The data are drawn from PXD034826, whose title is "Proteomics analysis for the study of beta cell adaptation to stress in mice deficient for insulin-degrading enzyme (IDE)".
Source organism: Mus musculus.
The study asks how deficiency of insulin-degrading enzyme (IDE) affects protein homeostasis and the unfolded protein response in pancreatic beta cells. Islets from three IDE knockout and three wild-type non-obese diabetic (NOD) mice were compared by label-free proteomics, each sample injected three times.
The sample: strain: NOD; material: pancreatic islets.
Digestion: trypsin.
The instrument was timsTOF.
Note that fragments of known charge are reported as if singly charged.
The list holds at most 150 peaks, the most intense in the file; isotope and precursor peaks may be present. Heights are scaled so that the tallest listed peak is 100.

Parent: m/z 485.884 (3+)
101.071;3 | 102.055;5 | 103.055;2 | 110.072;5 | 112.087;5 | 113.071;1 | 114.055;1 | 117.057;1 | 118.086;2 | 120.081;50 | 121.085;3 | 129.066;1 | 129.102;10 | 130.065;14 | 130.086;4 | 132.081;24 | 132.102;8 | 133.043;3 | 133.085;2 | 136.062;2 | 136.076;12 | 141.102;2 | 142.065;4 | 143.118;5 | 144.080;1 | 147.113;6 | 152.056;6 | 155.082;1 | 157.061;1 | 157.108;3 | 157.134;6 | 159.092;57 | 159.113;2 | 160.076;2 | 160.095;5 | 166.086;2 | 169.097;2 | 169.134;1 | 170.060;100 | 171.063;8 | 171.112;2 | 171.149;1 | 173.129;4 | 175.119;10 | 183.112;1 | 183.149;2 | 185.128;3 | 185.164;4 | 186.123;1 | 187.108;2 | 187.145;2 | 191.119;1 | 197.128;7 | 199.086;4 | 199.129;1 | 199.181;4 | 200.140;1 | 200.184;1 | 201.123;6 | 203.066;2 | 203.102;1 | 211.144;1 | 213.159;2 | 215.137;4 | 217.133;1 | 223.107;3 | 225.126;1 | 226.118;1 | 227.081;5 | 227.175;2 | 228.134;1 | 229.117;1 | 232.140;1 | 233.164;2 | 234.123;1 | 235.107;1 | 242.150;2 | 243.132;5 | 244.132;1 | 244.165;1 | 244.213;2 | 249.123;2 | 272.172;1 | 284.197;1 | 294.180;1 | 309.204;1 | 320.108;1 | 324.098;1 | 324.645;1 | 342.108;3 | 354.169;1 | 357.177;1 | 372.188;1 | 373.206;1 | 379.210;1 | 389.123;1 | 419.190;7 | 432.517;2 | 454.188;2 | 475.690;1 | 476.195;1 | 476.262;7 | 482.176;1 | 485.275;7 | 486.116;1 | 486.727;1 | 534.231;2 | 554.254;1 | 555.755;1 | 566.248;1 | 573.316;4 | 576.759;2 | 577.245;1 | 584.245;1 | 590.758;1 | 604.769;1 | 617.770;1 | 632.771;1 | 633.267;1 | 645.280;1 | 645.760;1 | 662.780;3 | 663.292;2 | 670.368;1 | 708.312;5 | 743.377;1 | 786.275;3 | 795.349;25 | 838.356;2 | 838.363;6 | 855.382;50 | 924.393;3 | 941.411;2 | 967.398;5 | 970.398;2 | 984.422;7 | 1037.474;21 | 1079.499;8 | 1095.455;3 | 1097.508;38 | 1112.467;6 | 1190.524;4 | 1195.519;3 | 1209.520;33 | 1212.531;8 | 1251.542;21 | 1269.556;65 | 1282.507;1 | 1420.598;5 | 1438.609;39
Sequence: WGDIEFPPPFGR, carrying a calcium ion in place of two protons (+37.947 Da) at an undetermined site 0.90
Protein match: ATP-citrate synthase (Acly, Q91V92)
Organism: Mus musculus
Neutral mass: 1454.630 Da
Annotated peaks: 1269.56 y11 | 159.09 imm W | 120.08 imm F | 1097.51 y9 | 1251.54 y11-H2O | 175.12 y1 | 1212.53 y10 | 1079.50 y9-H2O | 476.26 y4 | 984.42 y8 | 112.09 imm R-NH3 | 967.40 y8-NH3 | 160.10 imm W iso1 | 573.32 y5 | 121.09 imm F iso1 | 786.28 b6 | 157.11 y1-H2O | 1195.52 y10-NH3 | 670.37 y6 | 232.14 y2 | 379.21 y3